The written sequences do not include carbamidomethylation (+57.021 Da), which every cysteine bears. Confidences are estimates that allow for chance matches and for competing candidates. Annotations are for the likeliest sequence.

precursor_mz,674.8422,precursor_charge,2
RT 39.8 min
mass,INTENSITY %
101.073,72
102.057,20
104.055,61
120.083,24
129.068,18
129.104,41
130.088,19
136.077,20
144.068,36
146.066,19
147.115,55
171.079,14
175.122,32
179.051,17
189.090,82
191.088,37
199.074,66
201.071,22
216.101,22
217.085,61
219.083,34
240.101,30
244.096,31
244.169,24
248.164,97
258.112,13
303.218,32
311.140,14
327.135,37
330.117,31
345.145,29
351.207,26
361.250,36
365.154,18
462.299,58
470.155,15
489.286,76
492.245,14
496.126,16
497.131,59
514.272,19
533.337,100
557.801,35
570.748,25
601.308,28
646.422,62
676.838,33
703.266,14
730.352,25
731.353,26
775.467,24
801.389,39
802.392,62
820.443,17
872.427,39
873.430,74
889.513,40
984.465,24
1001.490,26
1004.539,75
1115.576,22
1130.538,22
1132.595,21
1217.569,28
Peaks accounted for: y(5) at 533.34, y(2) at 248.16, a(2) at 189.09, y(9) at 1004.54, Imm-Q at 101.07, b(2)-H2O at 199.07, y(6) at 646.42, b(2) at 217.09, y(4) at 462.30, y(1) at 147.12, y(1)-H2O at 129.10, y(8) at 889.51, b(3)-H2O at 327.14, y(3) at 361.25, y(10)-H2O^2 at 557.80, int. QD at 244.10, b(3) at 345.15, y(7) at 775.47, y(10)-NH3 at 1115.58, int. QD-CO at 216.10, y(10) at 1132.60, Imm-E at 102.06, y(1)-NH3 at 130.09, b(6) at 703.27
Proposed sequence: DTQDNEIATITK (confidence 99%)
Modified residues: none | Formula: C55H93N15O24 | Precursor error: +13.4 ppm | Bonds covered: 10 of 11 | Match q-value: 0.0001
Likely co-fragmented peptide: MSEQAAESYGFK (2+, m/z 674.31): b(2) at 219.08, y(3) at 351.21, y(4) at 514.27, y(5) at 601.31, y(6) at 730.35, y(7) at 801.39, y(8) at 872.43

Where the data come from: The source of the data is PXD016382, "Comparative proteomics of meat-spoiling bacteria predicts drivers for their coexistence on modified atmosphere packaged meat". Recorded for this sample: material: bacterial cells; medium: meat simulation medium; time: exponential growth phase. Protein cleavage by trypsin. Instrument used: Q Exactive HF-X. Fragmentation used: HCD.